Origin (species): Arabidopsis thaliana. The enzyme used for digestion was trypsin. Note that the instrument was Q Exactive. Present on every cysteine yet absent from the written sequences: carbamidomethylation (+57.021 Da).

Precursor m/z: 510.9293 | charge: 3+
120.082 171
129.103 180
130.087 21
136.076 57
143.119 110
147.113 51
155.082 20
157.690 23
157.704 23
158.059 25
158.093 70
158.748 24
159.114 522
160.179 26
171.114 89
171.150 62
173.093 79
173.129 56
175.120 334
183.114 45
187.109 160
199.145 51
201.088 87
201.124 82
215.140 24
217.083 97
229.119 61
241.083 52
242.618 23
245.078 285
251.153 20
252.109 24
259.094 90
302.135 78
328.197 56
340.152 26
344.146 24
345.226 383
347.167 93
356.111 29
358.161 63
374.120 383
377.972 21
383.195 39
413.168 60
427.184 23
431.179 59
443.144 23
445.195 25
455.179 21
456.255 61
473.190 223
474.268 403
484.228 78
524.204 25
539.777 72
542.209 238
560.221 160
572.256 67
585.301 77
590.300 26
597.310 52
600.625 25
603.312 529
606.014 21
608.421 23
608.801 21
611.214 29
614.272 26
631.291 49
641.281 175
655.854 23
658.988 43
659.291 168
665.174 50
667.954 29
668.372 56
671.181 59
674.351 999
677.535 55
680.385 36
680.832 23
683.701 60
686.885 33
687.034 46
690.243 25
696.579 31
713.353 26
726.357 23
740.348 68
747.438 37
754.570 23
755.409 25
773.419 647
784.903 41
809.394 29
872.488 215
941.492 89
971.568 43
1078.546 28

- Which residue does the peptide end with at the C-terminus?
  Arginine (R).

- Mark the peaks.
  175.120 -> y1 +R, 345.226 -> y3 +GI, 474.268 -> y4 +E, 603.312 -> y5 +E, 674.351 -> y6 +A, 773.419 -> y7 +V, 872.488 -> y8 +V, 187.109 -> b2 +SV, 302.135 -> b3 +D, 431.179 -> b4 +E, 560.221 -> b5 +E, 659.291 -> b6 +V, 158.093 -> y1-NH3, 328.197 -> y3-NH3, 456.255 -> y4-H2O, 585.301 -> y5-H2O, 755.409 -> y7-H2O, 413.168 -> b4-H2O, 542.209 -> b5-H2O, 641.281 -> b6-H2O, 740.348 -> b7-H2O, 159.114 -> a2, 143.119 -> internal-VA-CO, 171.114 -> internal-VA, 171.150 -> internal-VV-CO, 173.093 -> internal-AE-CO, 199.145 -> internal-VV, 201.088 -> internal-AE, 201.124 -> internal-EV-CO, 217.083 -> internal-DE-CO, 229.119 -> internal-EV, 241.083 -> internal-EE-H2O, 245.078 -> internal-DE, 259.094 -> internal-EE, 340.152 -> internal-EEV-H2O, 344.146 -> internal-VDE, 356.111 -> internal-DEE-H2O, 358.161 -> internal-EEV, 374.120 -> internal-DEE, 473.190 -> internal-VDEE

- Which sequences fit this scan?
  SVDEEVVVAEEGIR
Estimated confidence: high
Other candidates: none

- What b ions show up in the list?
  b2, b3, b4, b5 and b6.